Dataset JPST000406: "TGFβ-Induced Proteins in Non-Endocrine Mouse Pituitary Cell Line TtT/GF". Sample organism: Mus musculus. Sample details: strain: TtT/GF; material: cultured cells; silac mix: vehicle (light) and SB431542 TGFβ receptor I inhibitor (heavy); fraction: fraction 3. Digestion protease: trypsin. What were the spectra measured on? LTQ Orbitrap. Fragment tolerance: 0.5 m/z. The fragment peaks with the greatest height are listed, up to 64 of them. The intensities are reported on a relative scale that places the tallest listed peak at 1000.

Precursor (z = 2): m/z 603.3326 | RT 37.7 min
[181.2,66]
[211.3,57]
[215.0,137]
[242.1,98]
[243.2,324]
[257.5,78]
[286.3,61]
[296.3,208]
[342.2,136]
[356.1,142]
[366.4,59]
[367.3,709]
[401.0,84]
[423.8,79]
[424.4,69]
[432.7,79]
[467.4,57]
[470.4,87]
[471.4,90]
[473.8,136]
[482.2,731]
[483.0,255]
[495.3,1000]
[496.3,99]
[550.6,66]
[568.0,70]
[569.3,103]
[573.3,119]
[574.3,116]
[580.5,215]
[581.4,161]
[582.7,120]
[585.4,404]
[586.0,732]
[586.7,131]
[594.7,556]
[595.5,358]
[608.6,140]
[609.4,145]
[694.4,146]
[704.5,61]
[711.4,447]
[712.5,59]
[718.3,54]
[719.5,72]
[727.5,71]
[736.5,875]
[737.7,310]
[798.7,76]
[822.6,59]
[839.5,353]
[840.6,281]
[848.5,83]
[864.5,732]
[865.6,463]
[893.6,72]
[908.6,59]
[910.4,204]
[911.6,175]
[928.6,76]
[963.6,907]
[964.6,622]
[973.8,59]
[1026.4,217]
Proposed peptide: LEVQQLQADR[+6.0201], probability 99%
Elemental formula: C44[13C]6H86N16O18
Monoisotopic mass: 1204.6507 Da
Explained intensity: 64%
Backbone bonds with an ion: 7 of 9
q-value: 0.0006
Order not fixed by the main ion series: L1-E2, Q5-L6
Labelled peaks: y4 (495.3) | y8 (963.6) | y6 (736.5) | y7 (864.5) | y8²⁺ (482.2) | y3 (367.3) | y8 M+1 (964.6) | p-H2O²⁺ (594.7) | y7 M+1 (865.6) | b6 (711.4) | b7 (839.5) | b2 (243.2) | y6 M+1 (737.7) | y2 (296.3) | b8 (910.4) | b6-NH3 (694.4) | b3 (342.2) | y4 M+1 (496.3) | b4 (470.4) | y7-H2O²⁺ (423.8) | y7²⁺ (432.7) | b8-NH3 (893.6) | y6-NH3 (719.5) | y1 (181.2) | b6 M+1 (712.5) | b7-NH3 (822.6) | y6-H2O (718.3)